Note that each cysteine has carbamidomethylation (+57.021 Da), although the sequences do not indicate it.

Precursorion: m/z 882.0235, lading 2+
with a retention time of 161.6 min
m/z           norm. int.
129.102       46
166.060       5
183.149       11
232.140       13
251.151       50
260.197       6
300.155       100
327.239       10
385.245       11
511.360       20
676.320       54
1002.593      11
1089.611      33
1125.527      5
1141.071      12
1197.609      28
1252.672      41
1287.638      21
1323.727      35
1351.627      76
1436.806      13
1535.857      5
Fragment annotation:
mz,ion
260.197,y2
1002.593,y10
1089.611,y11
1252.672,y12
1323.727,y13
1436.806,y14
1535.857,y15
327.239,b3
511.360,b5
129.102,y1-H2O
Best hit: KVVLAYSGGLDTSVILK
Certainty: highly likely
PTMs: none | Elemental formula: C81H139N19O24 | Theoretical neutral mass: 1762.0240 Da | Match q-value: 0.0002 | From protein: Argininosuccinate synthase (argG, P59604) | Organism: Pseudomonas putida | Precursor neutral mass: 1762.032 Da

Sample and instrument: The biological source of the sample is Pseudomonas putida KT2440. Sample conditions: strain: PaW85 (KT2440 isogenic); material: whole cells; genotype: truA deletion; medium: M9 glucose + casamino acids; time: mid-log phase. Digestion: trypsin. The experiment used LTQ Orbitrap XL as its mass spectrometer.